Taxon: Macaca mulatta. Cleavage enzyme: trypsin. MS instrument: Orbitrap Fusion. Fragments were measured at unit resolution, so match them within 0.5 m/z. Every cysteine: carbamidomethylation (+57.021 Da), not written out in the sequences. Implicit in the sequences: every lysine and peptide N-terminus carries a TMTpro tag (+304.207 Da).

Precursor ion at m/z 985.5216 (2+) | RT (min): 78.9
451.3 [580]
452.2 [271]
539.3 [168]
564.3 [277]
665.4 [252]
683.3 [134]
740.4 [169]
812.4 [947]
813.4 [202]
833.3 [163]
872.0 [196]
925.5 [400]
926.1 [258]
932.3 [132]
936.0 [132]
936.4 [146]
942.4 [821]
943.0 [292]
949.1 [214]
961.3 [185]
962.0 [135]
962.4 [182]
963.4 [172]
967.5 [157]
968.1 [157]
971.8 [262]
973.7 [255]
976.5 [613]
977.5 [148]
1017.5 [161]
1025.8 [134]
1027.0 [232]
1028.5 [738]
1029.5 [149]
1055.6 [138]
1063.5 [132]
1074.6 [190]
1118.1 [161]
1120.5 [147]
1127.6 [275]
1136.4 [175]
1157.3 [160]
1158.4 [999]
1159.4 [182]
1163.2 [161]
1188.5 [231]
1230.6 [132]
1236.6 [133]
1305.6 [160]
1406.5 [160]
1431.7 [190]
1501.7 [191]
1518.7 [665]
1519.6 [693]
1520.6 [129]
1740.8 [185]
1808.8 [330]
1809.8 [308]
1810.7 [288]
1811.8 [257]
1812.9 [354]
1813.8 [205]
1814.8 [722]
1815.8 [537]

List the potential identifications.
FSGSGSDTDFTLK (prob. 99%)

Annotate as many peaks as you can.
1158.4 b9 | 812.4 y4 | 942.4 b7 | 1028.5 y6 | 1519.6 b12 | 1518.7 y12 | 976.5 precursor-H2O++ | 451.3 y1 | 564.3 y2 | 452.2 b1 | 665.4 y3 | 813.4 y4 isotope | 1501.7 b12-H2O or y12-NH3 | 1431.7 y11 | 1159.4 b9 isotope | 740.4 b5 | 539.3 b2 | 1305.6 b10 | 1406.5 b11 | 1029.5 y6 isotope | 683.3 b4 | 1230.6 y8 | 1520.6 b12 isotope

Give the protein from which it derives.
Ig-like domain-containing protein (F7HD17), residues 100 to 112; it is shared, with other genes numbering 5.